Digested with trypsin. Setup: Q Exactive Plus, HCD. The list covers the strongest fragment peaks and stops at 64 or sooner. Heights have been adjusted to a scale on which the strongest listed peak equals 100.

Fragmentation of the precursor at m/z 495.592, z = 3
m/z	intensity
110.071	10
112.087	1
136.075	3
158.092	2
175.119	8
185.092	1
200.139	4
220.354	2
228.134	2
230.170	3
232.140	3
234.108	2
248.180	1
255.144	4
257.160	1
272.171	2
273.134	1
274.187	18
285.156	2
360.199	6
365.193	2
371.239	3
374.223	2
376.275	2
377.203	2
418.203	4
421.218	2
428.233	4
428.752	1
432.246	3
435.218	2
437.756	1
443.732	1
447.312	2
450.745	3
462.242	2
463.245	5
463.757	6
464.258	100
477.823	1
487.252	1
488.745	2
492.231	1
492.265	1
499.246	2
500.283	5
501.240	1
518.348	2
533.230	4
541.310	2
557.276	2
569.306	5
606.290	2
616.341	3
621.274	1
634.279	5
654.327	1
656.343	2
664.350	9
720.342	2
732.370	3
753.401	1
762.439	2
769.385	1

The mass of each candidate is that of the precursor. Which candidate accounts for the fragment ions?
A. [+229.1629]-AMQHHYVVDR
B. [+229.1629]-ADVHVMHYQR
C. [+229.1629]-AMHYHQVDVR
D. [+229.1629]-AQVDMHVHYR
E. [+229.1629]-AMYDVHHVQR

The answer is C. Tally of matched b and y ions: 3 for A, 1 for B, 12 for C, 1 for D and 2 for E.

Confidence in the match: 0.99
Fragment ions: 175.12 y1+, 274.19 y2+, 616.34 y5+, 753.40 y6+, 377.20 y6++, 432.25 b2+, 569.31 b3+, 285.16 b3++, 732.37 b4+, 435.22 b5++, 499.25 b6++, 606.29 b8++, 158.09 y1-NH3+, 257.16 y2-NH3+, 541.31 a3+, 365.19 int(HQV), 110.07 immonium H, 112.09 immonium R-NH3, 136.08 immonium Y, 230.17 intact tag